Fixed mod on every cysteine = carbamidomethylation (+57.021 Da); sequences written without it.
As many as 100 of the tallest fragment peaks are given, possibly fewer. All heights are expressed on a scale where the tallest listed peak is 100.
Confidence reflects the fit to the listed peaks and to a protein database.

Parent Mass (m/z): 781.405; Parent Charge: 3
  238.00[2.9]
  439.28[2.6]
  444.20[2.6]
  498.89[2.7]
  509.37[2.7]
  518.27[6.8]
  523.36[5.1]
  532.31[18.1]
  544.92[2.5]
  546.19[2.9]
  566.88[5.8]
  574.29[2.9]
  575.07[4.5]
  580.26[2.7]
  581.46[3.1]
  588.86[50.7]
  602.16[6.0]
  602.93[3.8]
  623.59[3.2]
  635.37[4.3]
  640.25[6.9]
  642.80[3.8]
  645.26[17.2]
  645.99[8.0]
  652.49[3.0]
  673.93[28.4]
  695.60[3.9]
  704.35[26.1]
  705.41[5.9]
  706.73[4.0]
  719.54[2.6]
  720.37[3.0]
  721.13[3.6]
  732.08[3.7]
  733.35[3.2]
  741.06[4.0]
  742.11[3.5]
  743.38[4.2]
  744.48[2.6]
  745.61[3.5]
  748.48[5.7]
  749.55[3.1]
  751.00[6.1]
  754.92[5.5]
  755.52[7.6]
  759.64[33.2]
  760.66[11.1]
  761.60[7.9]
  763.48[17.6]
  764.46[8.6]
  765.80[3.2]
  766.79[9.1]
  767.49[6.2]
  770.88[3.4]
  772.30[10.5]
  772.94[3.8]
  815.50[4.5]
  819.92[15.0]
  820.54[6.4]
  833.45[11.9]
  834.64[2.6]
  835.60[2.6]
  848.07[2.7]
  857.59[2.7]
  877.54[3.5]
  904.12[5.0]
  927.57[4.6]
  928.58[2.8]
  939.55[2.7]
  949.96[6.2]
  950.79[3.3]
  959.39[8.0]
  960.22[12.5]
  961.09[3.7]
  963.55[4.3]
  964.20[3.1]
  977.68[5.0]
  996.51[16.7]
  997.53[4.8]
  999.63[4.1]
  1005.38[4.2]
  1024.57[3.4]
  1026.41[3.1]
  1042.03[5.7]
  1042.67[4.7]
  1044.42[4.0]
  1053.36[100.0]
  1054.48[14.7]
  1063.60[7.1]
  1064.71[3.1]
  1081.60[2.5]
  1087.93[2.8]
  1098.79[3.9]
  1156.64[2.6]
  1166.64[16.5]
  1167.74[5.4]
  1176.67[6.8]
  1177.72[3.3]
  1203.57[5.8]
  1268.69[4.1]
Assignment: [Carbamyl]-GHPIGRDTWLLGYEPAFELK
Confidence in the match: medium
Other contenders: nothing close
Marked peaks: 1053.36 (y18++); 588.86 (b10++); 673.93 (b12++); 704.35 (y6); 532.31 (b9++); 645.26 (b11++); 996.51 (y8); 1166.64 (y10); 819.92 (b14++); 833.45 (y7); 1063.60 (b9); 1176.67 (b10); 705.41 (y6 isotope); 1042.03 (b18++); 1167.74 (y10 isotope); 997.53 (y8 isotope); 1177.72 (b10 isotope); 1064.71 (b9 isotope); 238.00 (b2); 834.64 (y7 isotope)

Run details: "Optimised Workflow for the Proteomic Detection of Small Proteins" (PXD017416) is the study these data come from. The origin of the sample is Bacillus subtilis subsp. subtilis str. 168. Conditions of this sample: strain: 168 trp+; material: cells; extract: Lys-C digest; method: LTQ Orbitrap Elite, CID. Fragmentation used: CID. Expect fragment mass errors of up to 0.5 m/z.